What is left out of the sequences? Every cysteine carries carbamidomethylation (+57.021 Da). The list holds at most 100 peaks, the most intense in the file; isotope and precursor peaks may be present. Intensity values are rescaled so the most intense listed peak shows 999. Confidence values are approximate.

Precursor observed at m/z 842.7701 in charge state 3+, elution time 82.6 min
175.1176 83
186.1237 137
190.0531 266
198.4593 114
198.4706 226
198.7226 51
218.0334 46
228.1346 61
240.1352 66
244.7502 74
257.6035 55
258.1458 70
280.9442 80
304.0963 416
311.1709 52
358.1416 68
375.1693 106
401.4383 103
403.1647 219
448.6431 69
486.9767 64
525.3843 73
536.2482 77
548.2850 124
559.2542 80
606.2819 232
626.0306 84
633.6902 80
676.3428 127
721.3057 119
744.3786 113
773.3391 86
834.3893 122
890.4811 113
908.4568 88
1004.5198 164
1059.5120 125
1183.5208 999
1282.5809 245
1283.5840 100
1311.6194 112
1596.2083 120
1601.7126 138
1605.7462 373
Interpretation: EKYDNLAELYAVINTIQCLQK - fairly high, 90%
Modifications: only the fixed ones; Theoretical neutral mass: 2525.2836 Da; Precursor error: +1.9 ppm; Share of listed intensity explained: 14%; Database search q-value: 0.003; From protein: Vacuolar protein sorting-associated protein 28 homolog (A0A3Q0KH76); Location: 21-41; Taxon: Schistosoma mansoni; Precursor neutral mass: 2525.288 Da; Residues the ladder does not order: E1-K2, Y3-A7, E8-I13, T15-I16, C18-K21
Peak identities:
mz,ion
240.1352,b2-H2O
258.1458,b2
548.2850,y4
676.3428,y5
834.3893,b7
890.4811,y7
1004.5198,y8
1059.5120,b9-NH3

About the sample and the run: Biological source: Schistosoma mansoni. Conditions of this sample: material: esophageal fragment; time: adult, 45 days after mouse infection. Digest: trypsin.